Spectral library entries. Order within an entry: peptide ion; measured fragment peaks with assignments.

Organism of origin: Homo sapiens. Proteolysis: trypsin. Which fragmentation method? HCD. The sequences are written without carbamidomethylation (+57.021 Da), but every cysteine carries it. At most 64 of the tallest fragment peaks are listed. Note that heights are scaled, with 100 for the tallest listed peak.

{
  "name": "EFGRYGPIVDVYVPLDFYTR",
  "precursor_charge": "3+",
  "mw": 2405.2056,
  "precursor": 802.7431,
  "data": [[102.055,4,"a1"],[110.072,5],[119.049,5],[120.081,20,"imm. F"],[129.103,20],[136.076,62,"imm. Y"],[158.093,4,"y1-NH3"],[175.119,15,"y1"],[183.149,23,"int(PI-CO)"],[187.108,9,"int(VD-CO)"],[200.139,4],[201.124,3],[211.144,10,"int(PI)"],[215.103,12,"int(VD)"],[231.113,3],[235.144,11,"int(VY-CO)"],[249.124,8,"a2"],[259.140,5,"y2-NH3"],[263.139,4,"int(VY)"],[326.171,18,"int(PLD)"],[346.661,4,"b6-H2O++"],[395.189,5,"b7-H2O++"],[404.194,4,"b7++"],[416.262,3],[422.204,3,"y3-NH3"],[425.241,6,"int(PIVD)"],[437.732,7],[439.231,5,"y3"],[445.246,4],[446.737,6],[456.236,9,"y7++"],[472.230,6,"b4-H2O"],[473.239,7,"int(PLDF)"],[490.241,4,"b4"],[567.783,6,"b10++"],[569.277,3,"y4-NH3"],[586.299,44,"y4"],[608.309,4,"b11-H2O++"],[635.295,4,"b5-H2O"],[636.299,4,"int(PLDFY)"],[692.315,24,"b6-H2O"],[701.325,20,"y5"],[703.374,5],[710.325,6,"b6"],[814.408,12,"y6"],[816.449,4],[858.449,10],[874.459,4],[892.469,8,"a8"],[894.443,7,"y7-NH3"],[902.453,14,"b8-H2O"],[911.463,100,"y7"],[920.463,11,"b8"],[991.533,5,"a9"],[1005.517,4],[1010.531,14,"y8"],[1019.529,4,"b9"],[1116.552,6,"b19++"],[1134.560,42,"b10"],[1173.597,13,"y9"],[1233.630,11,"b11"],[1368.693,4,"a12"],[1396.691,4,"b12"],[1467.770,3]]
}
Posterior probability: 0.99